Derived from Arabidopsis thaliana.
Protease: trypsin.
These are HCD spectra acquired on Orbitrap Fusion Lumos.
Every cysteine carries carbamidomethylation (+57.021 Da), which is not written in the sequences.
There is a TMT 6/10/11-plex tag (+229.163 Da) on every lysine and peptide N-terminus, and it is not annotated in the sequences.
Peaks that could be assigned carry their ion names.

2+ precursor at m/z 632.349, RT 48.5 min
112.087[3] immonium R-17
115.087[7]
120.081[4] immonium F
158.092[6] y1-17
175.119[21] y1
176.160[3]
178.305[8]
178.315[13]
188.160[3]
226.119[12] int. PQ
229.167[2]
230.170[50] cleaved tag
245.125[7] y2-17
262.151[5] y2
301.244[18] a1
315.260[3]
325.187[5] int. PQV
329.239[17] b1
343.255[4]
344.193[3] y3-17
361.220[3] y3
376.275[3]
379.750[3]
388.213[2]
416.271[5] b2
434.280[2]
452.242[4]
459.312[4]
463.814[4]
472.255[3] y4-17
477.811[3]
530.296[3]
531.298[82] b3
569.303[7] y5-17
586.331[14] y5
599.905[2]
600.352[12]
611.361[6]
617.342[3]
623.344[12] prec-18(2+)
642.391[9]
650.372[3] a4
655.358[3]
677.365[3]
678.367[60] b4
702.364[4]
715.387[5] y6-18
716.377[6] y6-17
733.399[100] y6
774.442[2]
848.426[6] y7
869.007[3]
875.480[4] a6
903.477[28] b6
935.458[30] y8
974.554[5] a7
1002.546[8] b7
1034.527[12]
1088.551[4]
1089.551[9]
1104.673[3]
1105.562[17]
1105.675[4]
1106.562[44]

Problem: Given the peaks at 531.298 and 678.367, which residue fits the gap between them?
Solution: The step is 147.069; phenylalanine (F) has residue mass 147.068 and matches it.

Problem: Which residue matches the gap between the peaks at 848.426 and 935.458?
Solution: The spacing comes out at 87.032. That corresponds to serine (S), residue mass 87.032.

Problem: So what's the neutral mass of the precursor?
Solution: From (m/z − 1.00728) × 2 we get 1262.683 Da.

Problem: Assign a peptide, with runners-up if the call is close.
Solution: VSDFPQVSR
Certainty: 0.99

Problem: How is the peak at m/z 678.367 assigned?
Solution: m/z: 678.367 | Ion: b4 | Description: the first 4 residues (VSDF), charge 1+

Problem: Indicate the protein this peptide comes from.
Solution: Eukaryotic translation initiation factor 4B2 (EIF4B2, Q9SAD7), residues 151 to 159 (not unique: other genes encoding it, 1).